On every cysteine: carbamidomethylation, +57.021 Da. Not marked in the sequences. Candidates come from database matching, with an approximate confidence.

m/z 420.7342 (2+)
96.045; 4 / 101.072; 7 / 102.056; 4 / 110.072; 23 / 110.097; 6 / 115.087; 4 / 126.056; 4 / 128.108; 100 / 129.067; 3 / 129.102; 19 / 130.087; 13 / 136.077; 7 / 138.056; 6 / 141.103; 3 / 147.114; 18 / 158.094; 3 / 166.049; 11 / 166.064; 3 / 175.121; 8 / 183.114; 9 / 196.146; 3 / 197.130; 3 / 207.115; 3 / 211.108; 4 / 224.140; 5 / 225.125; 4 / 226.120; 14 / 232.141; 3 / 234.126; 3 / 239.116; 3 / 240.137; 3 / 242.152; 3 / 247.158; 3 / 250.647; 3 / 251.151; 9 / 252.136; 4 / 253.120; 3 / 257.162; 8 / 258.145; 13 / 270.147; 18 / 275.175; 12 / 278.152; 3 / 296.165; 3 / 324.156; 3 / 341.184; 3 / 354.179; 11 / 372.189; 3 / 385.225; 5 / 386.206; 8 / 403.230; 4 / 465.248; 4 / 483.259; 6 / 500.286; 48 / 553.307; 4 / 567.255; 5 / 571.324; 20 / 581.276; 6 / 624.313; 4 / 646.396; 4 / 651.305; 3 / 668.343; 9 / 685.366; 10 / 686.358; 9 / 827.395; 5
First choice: [Acetyl]-LNAPQQK, probability 0.80
Marked peaks:
a1 128.108
y4 500.286
y5 571.324
y1-H2O 129.102
y1 147.114
b2 270.147
PQ internal 226.120
y1-NH3 130.087
y2-NH3 258.145
y2 275.175
PQQ internal 354.179
y6 685.366
y6-NH3 668.343
y3-NH3 386.206
y2-H2O 257.162
Imm-Q 101.072
y4-NH3 483.259
y3-H2O 385.225
b2-H2O 252.136
y3 403.230
b2-NH3 253.120
a2 242.152
b3 341.184
y4++ 250.647
b3-NH3 324.156

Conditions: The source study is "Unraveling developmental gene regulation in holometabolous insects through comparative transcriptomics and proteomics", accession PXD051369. Species: Bombyx mori. Sample details: material: whole animal; time: egg, freshly laid (white); stage: egg. Digested with trypsin. Data were collected with HCD fragmentation on Orbitrap Exploris 480.